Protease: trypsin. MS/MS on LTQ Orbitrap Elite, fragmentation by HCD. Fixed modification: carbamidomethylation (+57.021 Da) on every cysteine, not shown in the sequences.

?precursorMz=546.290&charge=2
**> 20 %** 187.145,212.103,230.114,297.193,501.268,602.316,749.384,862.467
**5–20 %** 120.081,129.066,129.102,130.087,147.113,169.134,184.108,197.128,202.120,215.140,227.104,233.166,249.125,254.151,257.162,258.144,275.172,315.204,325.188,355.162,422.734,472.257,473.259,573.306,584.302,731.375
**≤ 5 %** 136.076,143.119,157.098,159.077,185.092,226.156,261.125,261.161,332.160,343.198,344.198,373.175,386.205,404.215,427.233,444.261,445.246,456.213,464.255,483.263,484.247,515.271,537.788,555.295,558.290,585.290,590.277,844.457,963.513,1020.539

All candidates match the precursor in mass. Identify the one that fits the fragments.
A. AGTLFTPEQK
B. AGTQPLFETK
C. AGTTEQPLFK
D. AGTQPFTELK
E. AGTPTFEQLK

AGTLFTPEQK, candidate A.

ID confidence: confident, 99%
Peaks accounted for: Imm-F 120.081, b2 129.066, y1-H2O 129.102, y1-NH3 130.087, y1 147.113, int(GT) 159.077, int(TL-CO) 187.145, int(TL-H2O) 197.128, a3 202.120, b3-H2O 212.103, int(TL) 215.140, int(PE) 227.104, b3 230.114, int(LF-CO) 233.166, int(FT) 249.125, y2-H2O 257.162, y2-NH3 258.144, int(LF) 261.161, y2 275.172, a4 315.204, b4-H2O 325.188, b4 343.198, int(PEQ) 355.162, y3-H2O 386.205, y3 404.215, y7-H2O++ 422.734, int(TPEQ) 456.213, b5-H2O 472.257, y8-H2O++ 473.259, y4 501.268, b6-H2O 573.306, y5-H2O 584.302, y5-NH3 585.290, y5 602.316, y6-H2O 731.375, y6 749.384, y7-H2O 844.457, y7 862.467, y8 963.513, y9 1020.539